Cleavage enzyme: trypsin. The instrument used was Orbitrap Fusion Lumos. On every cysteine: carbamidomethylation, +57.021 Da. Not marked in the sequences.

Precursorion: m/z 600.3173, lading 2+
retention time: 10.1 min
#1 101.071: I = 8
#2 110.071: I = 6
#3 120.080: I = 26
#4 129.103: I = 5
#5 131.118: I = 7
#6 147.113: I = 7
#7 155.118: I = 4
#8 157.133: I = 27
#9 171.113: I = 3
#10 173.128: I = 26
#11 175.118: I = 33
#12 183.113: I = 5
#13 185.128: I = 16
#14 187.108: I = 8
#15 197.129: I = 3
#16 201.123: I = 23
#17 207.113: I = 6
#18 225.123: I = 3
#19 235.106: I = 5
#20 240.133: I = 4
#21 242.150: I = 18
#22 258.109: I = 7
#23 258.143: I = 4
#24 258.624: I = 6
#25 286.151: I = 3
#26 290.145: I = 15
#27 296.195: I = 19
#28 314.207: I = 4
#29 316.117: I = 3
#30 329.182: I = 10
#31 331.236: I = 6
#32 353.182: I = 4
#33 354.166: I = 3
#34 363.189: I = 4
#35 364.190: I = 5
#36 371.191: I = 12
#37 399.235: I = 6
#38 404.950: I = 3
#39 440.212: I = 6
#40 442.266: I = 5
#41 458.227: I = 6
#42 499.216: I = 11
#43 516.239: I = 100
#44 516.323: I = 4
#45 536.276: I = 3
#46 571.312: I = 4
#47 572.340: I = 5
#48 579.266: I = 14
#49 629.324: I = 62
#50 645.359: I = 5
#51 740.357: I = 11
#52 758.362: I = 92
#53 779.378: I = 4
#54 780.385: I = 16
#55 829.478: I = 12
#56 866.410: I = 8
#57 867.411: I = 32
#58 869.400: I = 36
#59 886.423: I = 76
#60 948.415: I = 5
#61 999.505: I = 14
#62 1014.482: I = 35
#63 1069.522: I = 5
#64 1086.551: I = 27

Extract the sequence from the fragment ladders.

The precursor appears at m/z 600.3173 with charge 2+; its neutral mass is 1198.620 Da.

y ladder as read from the C-terminus, with water plus a proton (19.018) as the base:
y1 175.118: +156.100 = R
y2 290.145: +115.027 = D
y4 516.239: +226.094 = possibly E + P
y5 629.324: +113.085 = L/I
y6 758.362: +129.038 = E
y7 886.423: +128.061 = Q
y8 999.505: +113.082 = L/I
y9 1086.551: +87.046 = S
From the end of the y ladder to the whole peptide (MH+): 113.08 = L/I

Beginning at a proton (1.007), read the b ions from the N-terminus:
b2 201.123: +200.116 = possibly L/I + S, or T + V
b3 314.207: +113.084 = L/I
b4 442.266: +128.059 = Q
b5 571.312: +129.046 = E

Sequence with mass gaps: LSLQEL[226.094]DR. L = Leu or Ile.

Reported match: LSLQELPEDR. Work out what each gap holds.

PE accounts for the 226.094 gap (calc. 226.095).
The peptide's calculated mass is 1198.619 Da.

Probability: 0.99
Peaks accounted for: 175.118: y1 +R, 290.145: y2 +D, 516.239: y4 +PE, 629.324: y5 +L, 758.362: y6 +E, 886.423: y7 +Q, 999.505: y8 +L, 1086.551: y9 +S, 201.123: b2 +LS, 314.207: b3 +L, 442.266: b4 +Q, 571.312: b5 +E, 499.216: y4-17, 740.357: y6-18, 869.400: y7-17, 1069.522: y9-17, 183.113: b2-18, 296.195: b3-18, 173.128: a2, 242.150: int LQ, 258.109: int QE, 329.182: int SLQ, 353.182: int LQE-18, 371.191: int LQE, 101.071: Q immonium